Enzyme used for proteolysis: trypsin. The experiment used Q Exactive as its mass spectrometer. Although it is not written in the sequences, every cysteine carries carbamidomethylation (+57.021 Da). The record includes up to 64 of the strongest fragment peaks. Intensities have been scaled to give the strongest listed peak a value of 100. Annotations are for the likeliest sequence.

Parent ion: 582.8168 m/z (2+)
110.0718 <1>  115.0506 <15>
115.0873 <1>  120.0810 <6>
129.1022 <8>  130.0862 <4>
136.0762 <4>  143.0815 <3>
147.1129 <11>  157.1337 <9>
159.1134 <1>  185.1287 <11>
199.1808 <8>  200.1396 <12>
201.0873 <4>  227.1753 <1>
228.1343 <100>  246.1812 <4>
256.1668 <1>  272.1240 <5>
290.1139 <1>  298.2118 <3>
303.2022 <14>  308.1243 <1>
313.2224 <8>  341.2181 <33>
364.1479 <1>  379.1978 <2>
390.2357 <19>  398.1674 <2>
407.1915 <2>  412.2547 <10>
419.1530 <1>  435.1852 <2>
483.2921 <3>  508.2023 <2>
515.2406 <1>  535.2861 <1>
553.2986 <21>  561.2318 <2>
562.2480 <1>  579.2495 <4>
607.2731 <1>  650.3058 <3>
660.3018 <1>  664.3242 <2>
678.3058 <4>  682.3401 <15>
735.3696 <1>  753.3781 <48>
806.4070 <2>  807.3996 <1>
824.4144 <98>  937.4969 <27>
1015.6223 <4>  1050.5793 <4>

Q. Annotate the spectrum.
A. b2 = 228.13, y8 = 824.41, y7 = 753.38, b3 = 341.22, y9 = 937.50, y5 = 553.30, y4 = 390.24, y6 = 682.34, b1 = 115.05, y3 = 303.20, a2 = 200.14, y1 = 147.11, int(IA) = 185.13, b4 = 412.25, int(IA-CO) = 157.13, int(LI-CO) = 199.18, a3 = 313.22, y1-H2O = 129.10, int(AAE) = 272.12, y1-NH3 = 130.09, y10 = 1050.58, imm Y = 136.08, y2 = 246.18, int(AE) = 201.09, int(LIA) = 298.21, int(AA) = 143.08, b5 = 483.29, y6-H2O = 664.32, y8-H2O = 806.41, int(YSGV) = 407.19, int(AAEY) = 435.19, int(LI) = 227.18, int(YSG) = 308.12, int(AEY) = 364.15, y5-H2O = 535.29, int(IAA) = 256.17, y7-H2O = 735.37, int(YSG-H2O) = 290.11, int(AA-CO) = 115.09

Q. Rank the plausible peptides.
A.
- [Carbamyl]-ALIAAEYSGVK	90%

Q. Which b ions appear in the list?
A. b1, b2, b3, b4 and b5.

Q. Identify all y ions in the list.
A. y1, y2, y3, y4, y5, y6, y7, y8, y9 and y10.